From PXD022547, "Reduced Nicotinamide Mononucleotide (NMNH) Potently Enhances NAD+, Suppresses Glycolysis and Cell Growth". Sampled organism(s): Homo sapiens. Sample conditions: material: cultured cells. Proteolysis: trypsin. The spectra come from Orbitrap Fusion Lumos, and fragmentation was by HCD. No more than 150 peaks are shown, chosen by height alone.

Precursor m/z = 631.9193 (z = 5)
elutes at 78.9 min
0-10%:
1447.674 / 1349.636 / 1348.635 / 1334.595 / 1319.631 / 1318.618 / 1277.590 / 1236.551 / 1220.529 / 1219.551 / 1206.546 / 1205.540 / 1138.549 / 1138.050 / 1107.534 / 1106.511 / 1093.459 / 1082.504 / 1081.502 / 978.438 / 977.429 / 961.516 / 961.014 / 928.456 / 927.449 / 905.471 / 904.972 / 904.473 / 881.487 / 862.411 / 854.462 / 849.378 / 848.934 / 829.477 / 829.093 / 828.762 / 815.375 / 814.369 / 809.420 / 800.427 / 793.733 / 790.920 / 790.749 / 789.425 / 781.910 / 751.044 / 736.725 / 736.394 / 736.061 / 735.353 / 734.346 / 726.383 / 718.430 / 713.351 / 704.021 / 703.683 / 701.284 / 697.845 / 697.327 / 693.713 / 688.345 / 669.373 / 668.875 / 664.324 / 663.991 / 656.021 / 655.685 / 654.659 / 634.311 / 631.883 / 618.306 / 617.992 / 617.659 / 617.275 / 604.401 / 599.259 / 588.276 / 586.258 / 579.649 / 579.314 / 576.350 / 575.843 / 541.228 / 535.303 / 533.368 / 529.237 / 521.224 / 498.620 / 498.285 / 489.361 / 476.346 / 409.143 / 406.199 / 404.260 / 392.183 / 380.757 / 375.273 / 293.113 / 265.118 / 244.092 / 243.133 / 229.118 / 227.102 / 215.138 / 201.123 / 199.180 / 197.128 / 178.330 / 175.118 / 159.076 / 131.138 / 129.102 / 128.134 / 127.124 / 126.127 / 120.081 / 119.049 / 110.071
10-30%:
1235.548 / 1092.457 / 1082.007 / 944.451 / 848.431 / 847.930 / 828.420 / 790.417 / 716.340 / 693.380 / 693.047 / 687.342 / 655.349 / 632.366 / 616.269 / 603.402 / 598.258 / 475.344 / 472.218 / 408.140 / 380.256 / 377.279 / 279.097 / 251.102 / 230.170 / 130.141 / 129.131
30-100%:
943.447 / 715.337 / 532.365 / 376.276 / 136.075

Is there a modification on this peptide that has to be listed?
Yes, the peptide has a TMT 6/10/11-plex tag on K26.

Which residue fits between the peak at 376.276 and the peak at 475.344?
Measured gap 99.068 versus residue mass 99.068: a match to valine (V).

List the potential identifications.
RAEDGSVIDYELIDQDARDLYDAGVK(tmt)
Assignment confidence: 99%

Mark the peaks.
376.276 → y1
475.344 → y2
532.365 → y3
603.402 → y4
718.430 → y5
881.487 → y6
668.875 → y10^2
726.383 → y11^2
790.417 → y12^2
847.930 → y13^2
904.473 → y14^2
961.014 → y15^2
472.218 → b4
529.237 → b5
265.118 → b5^2
616.269 → b6
715.337 → b7
828.420 → b8
943.447 → b9
1106.511 → b10
1235.548 → b11
1348.635 → b12
1081.502 → b19^2
1138.050 → b20^2
781.910 → y12-NH3^2
598.258 → b6-H2O
697.327 → b7-H2O
406.199 → b8-NH3^2
588.276 → a6
687.342 → a7
800.427 → a8
201.123 → internal ID-CO
215.138 → internal EL-CO
229.118 → internal ID
243.133 → internal EL
244.092 → internal DQ
251.102 → internal DY-CO
279.097 → internal DY
293.113 → internal YE
392.183 → internal IDY
408.140 → internal DYE
521.224 → internal IDYE
136.075 → imm. Y
230.170 → tag ion
126.127 → reporter
127.124 → reporter
128.134 → reporter
129.131 → reporter
130.141 → reporter
131.138 → reporter
377.279 → y1 iso1
409.143 → internal DYE iso1
476.346 → y2 iso1
533.368 → y3 iso1
599.259 → b6-H2O iso1
604.401 → y4 iso1
617.275 → b6 iso1
669.373 → y10^2 iso1
688.345 → a7 iso1
716.340 → b7 iso1
790.920 → y12^2 iso1
848.431 → y13^2 iso1
848.934 → y13^2 iso2
904.972 → y14^2 iso1
905.471 → y14^2 iso2
944.451 → b9 iso1
961.516 → y15^2 iso1
1082.007 → b19^2 iso1
1082.504 → b19^2 iso2
1138.549 → b20^2 iso1
1236.551 → b11 iso1
1349.636 → b12 iso1